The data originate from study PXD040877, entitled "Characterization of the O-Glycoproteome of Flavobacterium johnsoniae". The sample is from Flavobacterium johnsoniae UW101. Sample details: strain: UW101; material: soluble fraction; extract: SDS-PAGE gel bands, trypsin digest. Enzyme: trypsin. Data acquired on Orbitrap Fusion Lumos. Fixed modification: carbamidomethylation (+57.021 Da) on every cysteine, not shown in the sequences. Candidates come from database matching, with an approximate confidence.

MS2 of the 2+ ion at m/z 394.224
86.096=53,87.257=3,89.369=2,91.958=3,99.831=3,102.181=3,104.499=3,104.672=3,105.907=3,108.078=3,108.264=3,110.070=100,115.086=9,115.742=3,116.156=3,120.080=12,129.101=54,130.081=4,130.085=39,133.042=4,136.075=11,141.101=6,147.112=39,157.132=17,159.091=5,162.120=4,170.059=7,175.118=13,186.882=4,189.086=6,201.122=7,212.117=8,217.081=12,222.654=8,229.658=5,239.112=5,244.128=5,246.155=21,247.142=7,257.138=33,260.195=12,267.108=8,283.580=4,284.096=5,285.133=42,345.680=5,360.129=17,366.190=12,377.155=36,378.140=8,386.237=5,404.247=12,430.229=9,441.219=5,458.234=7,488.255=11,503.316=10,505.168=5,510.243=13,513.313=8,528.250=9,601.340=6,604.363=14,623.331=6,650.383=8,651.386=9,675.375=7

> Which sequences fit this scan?
HFVGSLK - high, 99%

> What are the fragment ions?
86.096,imm(L/I)
110.070,imm(H)
120.080,imm(F)
129.101,y1-H2O
130.085,y1-NH3
147.112,y1
201.122,SL internal
244.128,VGS internal
247.142,FV internal
257.138,a2
260.195,y2
285.133,b2
366.190,b3-H2O
386.237,y4-H2O
404.247,y4
441.219,b4
503.316,y5
510.243,b5-H2O
528.250,b5
623.331,b6-H2O
650.383,y6

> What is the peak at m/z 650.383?
The peak at m/z 650.383 belongs to y6, i.e. the last 6 residues (FVGSLK), charge 1+.

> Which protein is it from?
SAM-dependent chlorinase/fluorinase (Fjoh_2724, A5FGD0), residues 16 to 22.